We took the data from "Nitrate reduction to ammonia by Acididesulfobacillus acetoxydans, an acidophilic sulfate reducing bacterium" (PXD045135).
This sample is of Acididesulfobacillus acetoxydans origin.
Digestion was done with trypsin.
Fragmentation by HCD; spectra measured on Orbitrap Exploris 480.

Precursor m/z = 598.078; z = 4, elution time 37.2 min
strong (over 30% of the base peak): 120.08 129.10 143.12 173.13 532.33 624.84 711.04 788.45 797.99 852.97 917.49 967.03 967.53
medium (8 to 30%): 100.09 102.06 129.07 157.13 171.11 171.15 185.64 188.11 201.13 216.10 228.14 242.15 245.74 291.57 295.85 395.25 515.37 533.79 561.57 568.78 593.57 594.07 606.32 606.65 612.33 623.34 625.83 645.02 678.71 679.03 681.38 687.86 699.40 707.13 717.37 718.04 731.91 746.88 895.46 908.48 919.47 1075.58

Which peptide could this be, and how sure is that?
#1 AGINTVEELTLKTEEDMIKVR (0.99)

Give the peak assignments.
- 515.37: y4
- 624.84: y10++
- 681.38: y11++
- 731.91: y12++
- 788.45: y13++
- 852.97: y14++
- 917.49: y15++
- 967.03: y16++
- 645.02: y16+++
- 678.71: y17+++
- 129.07: b2
- 242.15: b3
- 908.48: y15-H2O++
- 593.57: parent-H2O++++
- 102.06: imm E
- 967.53: y16++ isotope

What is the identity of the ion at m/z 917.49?
The m/z 917.49 peak is y15++, meaning the last 15 residues (EELTLKTEEDMIKVR), charge 2+.

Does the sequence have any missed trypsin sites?
2, after K12 and K19.

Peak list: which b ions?
b2 and b3.

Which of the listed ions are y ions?
y4, y10, y11, y12, y13, y14, y15, y16 and y17.